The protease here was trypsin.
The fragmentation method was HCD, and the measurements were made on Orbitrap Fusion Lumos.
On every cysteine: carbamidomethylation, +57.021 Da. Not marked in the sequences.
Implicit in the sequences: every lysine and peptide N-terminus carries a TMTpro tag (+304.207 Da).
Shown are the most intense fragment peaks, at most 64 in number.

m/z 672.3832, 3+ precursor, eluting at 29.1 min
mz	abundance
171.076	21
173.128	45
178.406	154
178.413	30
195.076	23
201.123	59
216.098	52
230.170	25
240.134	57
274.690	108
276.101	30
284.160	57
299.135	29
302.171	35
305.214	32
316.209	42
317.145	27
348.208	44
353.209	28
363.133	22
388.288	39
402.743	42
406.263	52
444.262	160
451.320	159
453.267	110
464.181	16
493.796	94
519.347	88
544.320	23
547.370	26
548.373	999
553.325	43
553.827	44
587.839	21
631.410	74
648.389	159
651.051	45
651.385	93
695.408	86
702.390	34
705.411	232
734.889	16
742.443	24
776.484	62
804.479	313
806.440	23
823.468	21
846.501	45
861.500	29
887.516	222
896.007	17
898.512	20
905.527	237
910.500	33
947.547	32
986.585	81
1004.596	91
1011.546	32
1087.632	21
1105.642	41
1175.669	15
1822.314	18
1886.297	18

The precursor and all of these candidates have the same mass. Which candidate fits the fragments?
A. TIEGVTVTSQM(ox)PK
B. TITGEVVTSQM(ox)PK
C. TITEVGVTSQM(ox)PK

A
b and y ions matched to peaks: 16 for A, 13 for B and 13 for C.

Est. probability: 99%
Ion assignments:
| m/z | ion |
|---|---|
| 548.373 | y2 |
| 804.479 | b5 |
| 905.527 | b6 |
| 705.411 | b4 |
| 887.516 | b6-H2O |
| 451.320 | y1 |
| 648.389 | b3 |
| 274.690 | y2 2+ |
| 651.385 | prec-CH4SO 3+ isotope |
| 1004.596 | b7 |
| 519.347 | b2 |
| 695.408 | y3 |
| 986.585 | b7-H2O |
| 631.410 | y3-CH4SO |
| 776.484 | a5 |
| 201.123 | internal VT |
| 284.160 | internal TVT-H2O |
| 216.098 | internal SQ |
| 406.263 | b1 |
| 173.128 | internal VT-CO |
| 651.051 | prec-CH4SO 3+ |
| 846.501 | y5-CH4SO |
| 348.208 | y3 2+ |
| 316.209 | y3-CH4SO 2+ |
| 1105.642 | b8 |
| 302.171 | internal TVT |
| 910.500 | y5 |
| 1011.546 | y6 |
| 947.547 | y6-CH4SO |
| 305.214 | intact tag |
| 276.101 | internal QM(ox) |
| 299.135 | internal TSQ-H2O |
| 317.145 | internal TSQ |
| 806.440 | y4-NH3 |
| 363.133 | internal SQM(ox) |
| 1087.632 | b8-H2O |
| 823.468 | y4 |
| 464.181 | internal TSQM(ox) |